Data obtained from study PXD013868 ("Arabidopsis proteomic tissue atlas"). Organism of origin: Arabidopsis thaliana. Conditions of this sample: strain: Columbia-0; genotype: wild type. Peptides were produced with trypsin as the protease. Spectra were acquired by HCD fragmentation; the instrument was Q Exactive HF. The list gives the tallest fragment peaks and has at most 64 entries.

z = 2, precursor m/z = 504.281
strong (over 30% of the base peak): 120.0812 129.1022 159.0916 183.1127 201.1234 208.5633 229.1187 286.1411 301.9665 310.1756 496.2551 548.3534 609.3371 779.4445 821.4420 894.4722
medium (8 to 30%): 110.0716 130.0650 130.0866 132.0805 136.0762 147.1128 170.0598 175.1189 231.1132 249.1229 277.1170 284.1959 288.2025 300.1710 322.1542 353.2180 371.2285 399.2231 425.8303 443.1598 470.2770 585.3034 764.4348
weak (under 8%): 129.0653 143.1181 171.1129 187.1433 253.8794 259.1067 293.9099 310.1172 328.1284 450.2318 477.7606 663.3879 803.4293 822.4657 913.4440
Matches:
* LDGLLWYK, probability 0.99
Chemical formula: C50H74N10O12
Monoisotopic mass: 1006.5488 Da
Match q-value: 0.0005
Peak annotations: 894.4722: y7, 779.4445: y6, 159.0916: immonium W, 496.2551: y3, 609.3371: y4, 229.1187: b2, 201.1234: a2, 310.1756: y2, 286.1411: b3, 129.1022: y1-H2O, 147.1128: y1, 399.2231: b4, 300.1710: internal LW, 136.0762: immonium Y, 284.1959: internal GLL, 371.2285: a4, 470.2770: internal GLLW, 130.0866: y1-NH3, 143.1181: internal GL-CO, 171.1129: internal GL